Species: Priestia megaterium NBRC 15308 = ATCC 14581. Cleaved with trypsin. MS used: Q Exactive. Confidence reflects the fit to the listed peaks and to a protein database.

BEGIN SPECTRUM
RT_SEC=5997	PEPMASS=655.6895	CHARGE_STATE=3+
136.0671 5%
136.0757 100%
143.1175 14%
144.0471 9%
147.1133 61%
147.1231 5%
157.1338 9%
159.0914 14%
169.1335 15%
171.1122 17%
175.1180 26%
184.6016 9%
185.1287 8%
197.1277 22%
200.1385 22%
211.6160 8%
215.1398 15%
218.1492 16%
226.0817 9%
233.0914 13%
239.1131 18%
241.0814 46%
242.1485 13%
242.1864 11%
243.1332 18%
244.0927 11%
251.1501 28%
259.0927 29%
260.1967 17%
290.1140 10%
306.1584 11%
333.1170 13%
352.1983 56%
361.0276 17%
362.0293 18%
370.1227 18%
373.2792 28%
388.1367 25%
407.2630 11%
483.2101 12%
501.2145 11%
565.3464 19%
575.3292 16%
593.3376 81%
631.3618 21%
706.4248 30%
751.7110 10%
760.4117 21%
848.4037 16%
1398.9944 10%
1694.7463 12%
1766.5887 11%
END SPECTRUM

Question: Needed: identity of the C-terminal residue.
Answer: Lysine, written K.

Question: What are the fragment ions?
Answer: 147.1133 is y1 +K, 260.1967 is y2 +L, 373.2792 is y3 +I, 631.3618 is y5 +EE, 760.4117 is y6 +E, 239.1131 is b2 +TH, 352.1983 is b3 +L, 593.3376 is b6 +LGA, 706.4248 is b7 +L, 242.1864 is y2-18, 575.3292 is b6-18, 565.3464 is a6, 242.1485 is int(LGA), 370.1227 is int(EEE-18), 388.1367 is int(EEE)

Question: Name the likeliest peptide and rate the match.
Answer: THLLGALQEELEEEILK
Conf.: 0.99

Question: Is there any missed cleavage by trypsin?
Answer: None present.

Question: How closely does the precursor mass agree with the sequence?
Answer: With a calculated m/z of 655.6895, the error comes to 0.0 ppm.

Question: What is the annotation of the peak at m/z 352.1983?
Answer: Peak m/z 352.1983 -> b3: the first 3 residues (THL), charge 1+.